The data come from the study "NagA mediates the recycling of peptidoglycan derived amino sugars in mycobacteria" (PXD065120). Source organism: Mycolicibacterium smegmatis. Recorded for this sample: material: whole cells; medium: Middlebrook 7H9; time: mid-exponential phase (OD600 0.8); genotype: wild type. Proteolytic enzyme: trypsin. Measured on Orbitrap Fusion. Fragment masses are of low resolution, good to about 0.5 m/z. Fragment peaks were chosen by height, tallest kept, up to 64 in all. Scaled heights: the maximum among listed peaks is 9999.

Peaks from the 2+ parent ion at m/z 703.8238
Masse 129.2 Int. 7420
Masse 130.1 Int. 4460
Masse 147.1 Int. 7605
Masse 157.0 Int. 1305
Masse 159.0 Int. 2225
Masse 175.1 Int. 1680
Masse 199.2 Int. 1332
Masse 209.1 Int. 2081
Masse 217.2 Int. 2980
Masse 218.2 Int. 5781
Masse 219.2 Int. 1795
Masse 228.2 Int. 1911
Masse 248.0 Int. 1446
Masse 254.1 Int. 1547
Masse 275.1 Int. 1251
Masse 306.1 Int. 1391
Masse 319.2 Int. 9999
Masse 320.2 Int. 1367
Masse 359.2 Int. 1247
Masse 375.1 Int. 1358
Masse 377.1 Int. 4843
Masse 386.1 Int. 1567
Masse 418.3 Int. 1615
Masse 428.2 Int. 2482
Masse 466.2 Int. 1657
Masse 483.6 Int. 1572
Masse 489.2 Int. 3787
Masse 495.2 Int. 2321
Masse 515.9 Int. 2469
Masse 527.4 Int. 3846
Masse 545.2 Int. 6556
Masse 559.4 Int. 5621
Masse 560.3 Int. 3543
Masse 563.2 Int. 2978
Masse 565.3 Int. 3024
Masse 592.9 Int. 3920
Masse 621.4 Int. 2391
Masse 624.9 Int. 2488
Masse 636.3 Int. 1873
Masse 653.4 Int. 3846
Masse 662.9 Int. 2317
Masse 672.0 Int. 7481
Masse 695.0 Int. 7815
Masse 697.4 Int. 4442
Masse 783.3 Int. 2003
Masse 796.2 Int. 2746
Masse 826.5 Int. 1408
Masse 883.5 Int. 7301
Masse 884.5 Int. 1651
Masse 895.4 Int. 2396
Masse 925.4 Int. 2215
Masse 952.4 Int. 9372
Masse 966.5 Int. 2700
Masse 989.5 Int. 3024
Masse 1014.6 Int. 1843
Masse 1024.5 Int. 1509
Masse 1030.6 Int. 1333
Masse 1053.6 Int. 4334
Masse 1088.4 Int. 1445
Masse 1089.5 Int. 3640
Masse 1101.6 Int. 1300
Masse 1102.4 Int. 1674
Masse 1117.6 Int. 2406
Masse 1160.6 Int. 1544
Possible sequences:
1. TGMSM(+15.99)GEHAAVTAK, 70%
2. TGM(+15.99)SMGEHAAVTAK, 30%
Source protein: 3-ketoacyl-CoA thiolase (MSMEG_0373, A0QPE8); Protein positions: 173-186
Fragment annotation, assuming the first:
Masse 129.2 Int. 7420 [y_1-H2O]
Masse 130.1 Int. 4460 [?]
Masse 147.1 Int. 7605 [y_1]
Masse 157.0 Int. 1305 [?]
Masse 159.0 Int. 2225 [b_2]
Masse 175.1 Int. 1680 [?]
Masse 199.2 Int. 1332 [?]
Masse 209.1 Int. 2081 [?]
Masse 217.2 Int. 2980 [?]
Masse 218.2 Int. 5781 [y_2]
Masse 219.2 Int. 1795 [?]
Masse 228.2 Int. 1911 [?]
Masse 248.0 Int. 1446 [?]
Masse 254.1 Int. 1547 [?]
Masse 275.1 Int. 1251 [?]
Masse 306.1 Int. 1391 [?]
Masse 319.2 Int. 9999 [y_3]
Masse 320.2 Int. 1367 [?]
Masse 359.2 Int. 1247 [b_4-H2O]
Masse 375.1 Int. 1358 [?]
Masse 377.1 Int. 4843 [b_4]
Masse 386.1 Int. 1567 [?]
Masse 418.3 Int. 1615 [y_4]
Masse 428.2 Int. 2482 [?]
Masse 466.2 Int. 1657 [?]
Masse 483.6 Int. 1572 [?]
Masse 489.2 Int. 3787 [y_5]
Masse 495.2 Int. 2321 [b_10^2]
Masse 515.9 Int. 2469 [y_10^2]
Masse 527.4 Int. 3846 [?]
Masse 545.2 Int. 6556 [?]
Masse 559.4 Int. 5621 [y_11^2]
Masse 560.3 Int. 3543 [y_6]
Masse 563.2 Int. 2978 [b_6-H2O]
Masse 565.3 Int. 3024 [?]
Masse 592.9 Int. 3920 [?]
Masse 621.4 Int. 2391 [?]
Masse 624.9 Int. 2488 [y_12^2]
Masse 636.3 Int. 1873 [?]
Masse 653.4 Int. 3846 [y_13^2]
Masse 662.9 Int. 2317 [?]
Masse 672.0 Int. 7481 [?]
Masse 695.0 Int. 7815 [prec-H2O^2]
Masse 697.4 Int. 4442 [y_7]
Masse 783.3 Int. 2003 [?]
Masse 796.2 Int. 2746 [?]
Masse 826.5 Int. 1408 [y_8]
Masse 883.5 Int. 7301 [y_9]
Masse 884.5 Int. 1651 [y_9 iso1]
Masse 895.4 Int. 2396 [?]
Masse 925.4 Int. 2215 [?]
Masse 952.4 Int. 9372 [?]
Masse 966.5 Int. 2700 [?]
Masse 989.5 Int. 3024 [b_10]
Masse 1014.6 Int. 1843 [?]
Masse 1024.5 Int. 1509 [?]
Masse 1030.6 Int. 1333 [y_10]
Masse 1053.6 Int. 4334 [?]
Masse 1088.4 Int. 1445 [b_11]
Masse 1089.5 Int. 3640 [?]
Masse 1101.6 Int. 1300 [?]
Masse 1102.4 Int. 1674 [?]
Masse 1117.6 Int. 2406 [y_11]
Masse 1160.6 Int. 1544 [?]